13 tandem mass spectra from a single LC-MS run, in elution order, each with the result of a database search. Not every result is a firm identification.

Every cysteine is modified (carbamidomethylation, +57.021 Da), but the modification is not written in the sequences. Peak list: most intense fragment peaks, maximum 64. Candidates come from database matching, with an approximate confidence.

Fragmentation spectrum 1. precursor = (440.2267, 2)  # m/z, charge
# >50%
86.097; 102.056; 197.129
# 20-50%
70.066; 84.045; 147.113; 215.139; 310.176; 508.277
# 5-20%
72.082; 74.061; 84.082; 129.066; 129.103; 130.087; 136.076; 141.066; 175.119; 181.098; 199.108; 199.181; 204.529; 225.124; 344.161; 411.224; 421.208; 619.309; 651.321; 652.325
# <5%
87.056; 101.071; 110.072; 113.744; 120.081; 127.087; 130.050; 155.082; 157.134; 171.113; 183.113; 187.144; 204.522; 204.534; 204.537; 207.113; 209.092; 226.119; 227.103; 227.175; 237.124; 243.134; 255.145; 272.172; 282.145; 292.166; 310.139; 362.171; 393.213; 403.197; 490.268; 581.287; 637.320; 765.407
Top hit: ELEPTYK
Confidence in the match: 0.90
Modifications: none | Molecular formula: C40H62N8O14
Fragment matches: imm. P (70.066); imm. T (74.061); imm. E-H2O (84.045); imm. K-NH3 (84.082); imm. L/I (86.097); a1 (102.056); y1-H2O (129.103); y1-NH3 (130.087); imm. Y (136.076); y1 (147.113); int(PT-CO) (171.113); int(PT-H2O) (181.098); int(PT) (199.108); int(EP-H2O) (209.092); a2 (215.139); b2-H2O (225.124); int(EP) (227.103); b2 (243.134); y2-H2O (292.166); y2 (310.176); int(PTY-H2O) (344.161); int(PTY) (362.171); y3-H2O (393.213); y3 (411.224); y4-H2O (490.268); y4 (508.277); y5-H2O (619.309); y5 (637.320)

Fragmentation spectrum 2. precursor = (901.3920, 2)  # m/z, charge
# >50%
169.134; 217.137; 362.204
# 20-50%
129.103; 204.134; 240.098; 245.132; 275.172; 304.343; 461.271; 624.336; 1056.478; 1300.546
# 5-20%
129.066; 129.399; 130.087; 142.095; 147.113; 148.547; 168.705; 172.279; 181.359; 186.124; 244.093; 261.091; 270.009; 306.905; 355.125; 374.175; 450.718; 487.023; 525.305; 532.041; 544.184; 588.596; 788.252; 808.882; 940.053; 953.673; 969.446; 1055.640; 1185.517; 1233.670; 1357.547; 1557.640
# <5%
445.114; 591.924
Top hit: no confident match

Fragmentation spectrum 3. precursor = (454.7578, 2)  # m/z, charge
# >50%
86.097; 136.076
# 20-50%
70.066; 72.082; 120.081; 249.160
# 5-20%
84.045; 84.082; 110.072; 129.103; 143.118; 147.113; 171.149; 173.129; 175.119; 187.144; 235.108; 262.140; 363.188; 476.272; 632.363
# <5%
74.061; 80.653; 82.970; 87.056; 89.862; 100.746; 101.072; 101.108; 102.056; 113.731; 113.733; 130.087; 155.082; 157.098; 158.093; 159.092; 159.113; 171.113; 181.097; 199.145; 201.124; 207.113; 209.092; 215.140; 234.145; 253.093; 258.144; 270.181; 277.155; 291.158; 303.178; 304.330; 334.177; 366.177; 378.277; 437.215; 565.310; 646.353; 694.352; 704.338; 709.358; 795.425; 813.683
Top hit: LYGVLTDK
Confidence in the match: 0.98
Modifications: none | Molecular formula: C42H69N9O13
Fragment matches: imm. V (72.082); imm. T (74.061); imm. K-NH3 (84.082); imm. L/I (86.097); imm. K (101.108); y1-H2O (129.103); y1-NH3 (130.087); imm. Y (136.076); y1 (147.113); int(GV) (157.098); int(LT-CO) (187.144); int(LT) (215.140); a2 (249.160); y2 (262.140); int(GVL) (270.181); b2 (277.155); b3 (334.177); y3 (363.188); y4 (476.272); y6 (632.363); y7 (795.425)

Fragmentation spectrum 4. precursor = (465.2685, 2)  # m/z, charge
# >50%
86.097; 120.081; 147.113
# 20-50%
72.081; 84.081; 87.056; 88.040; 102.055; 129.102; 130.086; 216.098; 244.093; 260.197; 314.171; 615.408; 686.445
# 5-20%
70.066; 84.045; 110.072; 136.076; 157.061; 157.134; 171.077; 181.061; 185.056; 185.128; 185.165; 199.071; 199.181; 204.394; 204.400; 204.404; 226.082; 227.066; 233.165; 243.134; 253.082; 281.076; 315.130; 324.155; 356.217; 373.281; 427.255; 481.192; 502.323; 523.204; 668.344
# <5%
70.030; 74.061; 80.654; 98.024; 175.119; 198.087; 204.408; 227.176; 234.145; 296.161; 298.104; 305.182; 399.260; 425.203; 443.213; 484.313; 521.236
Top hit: NEALEIIK
Confidence in the match: 0.95
Modifications: none | Molecular formula: C41H72N10O14
Fragment matches: imm. E-H2O (84.045); imm. K-NH3 (84.081); imm. L/I (86.097); a1 (87.056); imm. E (102.055); y1-H2O (129.102); y1-NH3 (130.086); y1 (147.113); int(AL-CO) (157.134); int(AL) (185.128); int(II-CO) (199.181); a2 (216.098); b2-H2O (226.082); b2-NH3 (227.066); int(II) (227.176); int(LE) (243.134); b2 (244.093); y2 (260.197); int(EAL-H2O) (296.161); b3-NH3 (298.104); int(EAL) (314.171); b3 (315.130); int(LEI) (356.217); y3 (373.281); int(ALEI) (427.255); int(EALE) (443.213); y4-H2O (484.313); y4 (502.323); y5 (615.408); y6 (686.445)

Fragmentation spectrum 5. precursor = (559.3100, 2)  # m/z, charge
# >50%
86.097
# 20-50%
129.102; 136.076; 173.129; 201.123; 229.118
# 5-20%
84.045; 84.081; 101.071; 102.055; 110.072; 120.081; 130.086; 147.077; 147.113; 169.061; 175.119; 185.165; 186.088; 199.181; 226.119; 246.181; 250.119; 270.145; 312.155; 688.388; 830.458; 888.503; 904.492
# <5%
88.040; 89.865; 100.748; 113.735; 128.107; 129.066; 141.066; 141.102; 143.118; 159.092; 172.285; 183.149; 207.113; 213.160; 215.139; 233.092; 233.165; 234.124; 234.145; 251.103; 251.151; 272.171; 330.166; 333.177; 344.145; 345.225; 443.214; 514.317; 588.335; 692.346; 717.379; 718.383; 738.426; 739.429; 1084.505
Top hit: SSIIEINDVK
Confidence in the match: 0.80
Fragment matches: imm. E-H2O (84.045); imm. K-NH3 (84.081); imm. L/I (86.097); imm. D (88.040); imm. E (102.055); y1-H2O (129.102); y1-NH3 (130.086); a2 (147.077); y1 (147.113); y2 (246.181); b3-H2O (270.145); y5 (588.335); y6 (717.379); y7 (830.458)

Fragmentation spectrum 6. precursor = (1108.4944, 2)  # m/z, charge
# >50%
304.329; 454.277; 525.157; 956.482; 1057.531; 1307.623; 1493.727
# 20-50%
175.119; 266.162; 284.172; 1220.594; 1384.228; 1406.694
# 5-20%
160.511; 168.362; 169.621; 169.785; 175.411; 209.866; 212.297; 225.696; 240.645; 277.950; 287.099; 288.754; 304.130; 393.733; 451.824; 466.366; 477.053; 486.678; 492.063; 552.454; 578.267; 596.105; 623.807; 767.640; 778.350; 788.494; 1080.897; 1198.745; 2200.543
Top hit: no confident match

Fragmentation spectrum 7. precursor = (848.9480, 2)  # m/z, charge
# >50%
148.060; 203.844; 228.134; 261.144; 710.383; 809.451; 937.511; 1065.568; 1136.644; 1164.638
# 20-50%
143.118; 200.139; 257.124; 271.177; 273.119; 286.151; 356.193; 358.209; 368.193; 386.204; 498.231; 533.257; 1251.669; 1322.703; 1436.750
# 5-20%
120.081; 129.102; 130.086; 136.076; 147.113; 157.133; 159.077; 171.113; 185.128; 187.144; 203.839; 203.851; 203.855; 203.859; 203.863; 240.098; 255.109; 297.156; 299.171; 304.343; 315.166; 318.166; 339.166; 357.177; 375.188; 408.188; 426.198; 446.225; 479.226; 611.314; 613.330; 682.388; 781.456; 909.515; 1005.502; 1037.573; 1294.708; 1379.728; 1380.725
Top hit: no reliable match

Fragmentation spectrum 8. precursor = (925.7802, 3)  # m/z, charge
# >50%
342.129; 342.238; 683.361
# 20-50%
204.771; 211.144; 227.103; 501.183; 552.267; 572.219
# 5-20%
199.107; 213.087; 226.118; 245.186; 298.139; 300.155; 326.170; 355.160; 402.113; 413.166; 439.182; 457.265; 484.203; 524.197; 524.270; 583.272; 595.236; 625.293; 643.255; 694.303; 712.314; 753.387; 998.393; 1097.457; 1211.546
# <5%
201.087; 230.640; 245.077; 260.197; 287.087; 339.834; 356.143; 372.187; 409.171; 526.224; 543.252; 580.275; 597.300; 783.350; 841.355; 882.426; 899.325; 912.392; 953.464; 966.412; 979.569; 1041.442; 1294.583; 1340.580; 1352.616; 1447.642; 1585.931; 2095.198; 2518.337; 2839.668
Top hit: no peptide assigned

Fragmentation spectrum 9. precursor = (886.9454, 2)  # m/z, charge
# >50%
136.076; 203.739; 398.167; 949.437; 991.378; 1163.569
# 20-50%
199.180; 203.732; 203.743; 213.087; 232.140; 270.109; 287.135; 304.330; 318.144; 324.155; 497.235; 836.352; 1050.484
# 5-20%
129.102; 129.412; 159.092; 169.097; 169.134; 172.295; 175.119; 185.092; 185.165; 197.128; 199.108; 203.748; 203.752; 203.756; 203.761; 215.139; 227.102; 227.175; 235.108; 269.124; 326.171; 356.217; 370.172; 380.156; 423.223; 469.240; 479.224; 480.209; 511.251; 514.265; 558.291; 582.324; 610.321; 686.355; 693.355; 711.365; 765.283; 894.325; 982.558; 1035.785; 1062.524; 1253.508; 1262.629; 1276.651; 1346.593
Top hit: no peptide assigned

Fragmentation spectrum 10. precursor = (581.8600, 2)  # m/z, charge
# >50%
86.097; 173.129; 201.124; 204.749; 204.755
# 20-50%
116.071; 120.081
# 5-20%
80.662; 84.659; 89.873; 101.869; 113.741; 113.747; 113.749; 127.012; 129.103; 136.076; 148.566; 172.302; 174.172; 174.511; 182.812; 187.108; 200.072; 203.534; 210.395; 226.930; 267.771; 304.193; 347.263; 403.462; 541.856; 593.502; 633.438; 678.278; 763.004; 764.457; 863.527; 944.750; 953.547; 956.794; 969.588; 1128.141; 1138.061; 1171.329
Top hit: no peptide assigned

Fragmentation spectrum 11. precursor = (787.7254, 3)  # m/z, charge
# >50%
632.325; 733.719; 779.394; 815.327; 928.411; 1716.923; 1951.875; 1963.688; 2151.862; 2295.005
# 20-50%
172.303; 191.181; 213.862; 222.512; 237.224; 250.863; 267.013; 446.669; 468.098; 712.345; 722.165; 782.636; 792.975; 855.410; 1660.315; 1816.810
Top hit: RGDQDGGEILVEAELFLDEGAK
Confidence in the match: 0.60
Fragment matches: y6 (632.325); y7 (779.394); b8 (815.327); b9 (928.411)

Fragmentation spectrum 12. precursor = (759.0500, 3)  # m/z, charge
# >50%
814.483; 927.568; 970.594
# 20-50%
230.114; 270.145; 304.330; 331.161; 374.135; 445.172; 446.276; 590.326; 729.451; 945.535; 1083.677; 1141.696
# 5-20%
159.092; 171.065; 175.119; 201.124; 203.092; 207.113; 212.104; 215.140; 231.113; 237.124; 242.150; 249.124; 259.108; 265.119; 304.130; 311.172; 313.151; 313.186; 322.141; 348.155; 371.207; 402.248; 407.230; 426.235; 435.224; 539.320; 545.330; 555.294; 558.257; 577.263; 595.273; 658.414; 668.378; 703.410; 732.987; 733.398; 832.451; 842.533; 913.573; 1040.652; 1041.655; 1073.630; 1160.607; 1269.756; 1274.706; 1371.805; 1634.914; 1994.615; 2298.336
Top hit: no reliable match

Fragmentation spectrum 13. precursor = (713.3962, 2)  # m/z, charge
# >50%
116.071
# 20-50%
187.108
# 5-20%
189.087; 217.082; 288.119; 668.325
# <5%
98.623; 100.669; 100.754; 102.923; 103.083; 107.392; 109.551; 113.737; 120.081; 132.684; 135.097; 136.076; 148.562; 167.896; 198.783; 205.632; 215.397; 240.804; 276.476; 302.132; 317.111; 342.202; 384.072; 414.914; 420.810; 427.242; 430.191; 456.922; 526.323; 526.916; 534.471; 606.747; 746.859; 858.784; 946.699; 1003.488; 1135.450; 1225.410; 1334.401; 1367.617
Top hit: no peptide assigned

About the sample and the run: The protease here was trypsin. Source instrument: Q Exactive.